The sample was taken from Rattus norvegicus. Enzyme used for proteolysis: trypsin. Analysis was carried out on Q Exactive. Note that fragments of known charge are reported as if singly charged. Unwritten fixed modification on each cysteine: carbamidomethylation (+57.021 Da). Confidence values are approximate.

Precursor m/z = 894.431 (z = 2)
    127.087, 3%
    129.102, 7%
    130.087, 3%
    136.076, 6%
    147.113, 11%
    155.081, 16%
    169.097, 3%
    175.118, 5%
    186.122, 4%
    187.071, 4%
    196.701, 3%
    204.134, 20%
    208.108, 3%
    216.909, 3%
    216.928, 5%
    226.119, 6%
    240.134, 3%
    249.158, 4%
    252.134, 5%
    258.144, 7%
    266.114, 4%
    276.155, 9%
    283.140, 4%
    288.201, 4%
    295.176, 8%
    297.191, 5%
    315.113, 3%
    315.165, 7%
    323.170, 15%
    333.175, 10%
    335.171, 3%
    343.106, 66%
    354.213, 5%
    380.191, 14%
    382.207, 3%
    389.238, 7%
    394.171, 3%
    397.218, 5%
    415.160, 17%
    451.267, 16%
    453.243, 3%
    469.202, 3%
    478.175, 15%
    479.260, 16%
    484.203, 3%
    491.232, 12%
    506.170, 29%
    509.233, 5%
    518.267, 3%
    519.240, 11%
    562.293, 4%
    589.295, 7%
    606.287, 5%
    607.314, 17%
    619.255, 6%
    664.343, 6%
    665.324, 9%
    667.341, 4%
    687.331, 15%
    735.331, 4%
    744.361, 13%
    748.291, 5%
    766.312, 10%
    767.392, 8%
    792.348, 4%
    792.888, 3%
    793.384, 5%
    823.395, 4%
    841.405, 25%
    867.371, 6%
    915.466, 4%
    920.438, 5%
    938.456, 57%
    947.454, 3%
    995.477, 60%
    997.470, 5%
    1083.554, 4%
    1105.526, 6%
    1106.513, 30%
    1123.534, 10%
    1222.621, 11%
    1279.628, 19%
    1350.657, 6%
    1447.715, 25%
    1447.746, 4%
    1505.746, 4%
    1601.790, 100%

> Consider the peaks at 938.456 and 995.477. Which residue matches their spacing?
The distance between the peaks is 57.021, which fits the residue mass of glycine (G), 57.021.

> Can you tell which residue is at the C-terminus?
Lysine, symbol K.

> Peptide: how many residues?
Residue count: 20.

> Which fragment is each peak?
- 127.087: internal PG-CO
- 129.102: y1-H2O+
- 130.087: y1-NH3+
- 147.113: y1+
- 155.081: internal PG
- 169.097: internal PA
- 186.122: y2-H2O+
- 187.071: b2+
- 204.134: y2+
- 226.119: internal GPA
- 252.134: internal PGP
- 266.114: b3-H2O+
- 283.140: internal QGP
- 315.165: y3-H2O+
- 323.170: internal PGPA
- 333.175: y3+
- 380.191: internal QGPP
- 382.207: internal VQGP
- 453.243: internal PAGVQ
- 479.260: internal PGPAGV
- 484.203: internal PAGEE
- 509.233: b6+
- 519.240: y5+
- 665.324: b8+
- 687.331: y7+
- 792.888: y18-NH3++
- 793.384: b9+
- 823.395: y9-H2O+
- 841.405: y9+
- 920.438: y10-H2O+
- 938.456: y10+
- 947.454: b11+
- 995.477: y11+
- 1105.526: y12-H2O+
- 1106.513: y12-NH3+
- 1123.534: y12+
- 1279.628: y14+
- 1350.657: y15+
- 1447.715: y16+
- 1601.790: y18+

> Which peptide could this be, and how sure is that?
GEPGPAGVQGPPGPAGEEGK
Estimated confidence: firm
Close rivals: none

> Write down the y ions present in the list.
y1, y2, y3, y5, y7, y9, y10, y11, y12, y14, y15, y16 and y18.

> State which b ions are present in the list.
b2, b6, b8, b9 and b11.

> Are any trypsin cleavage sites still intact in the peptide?
None present.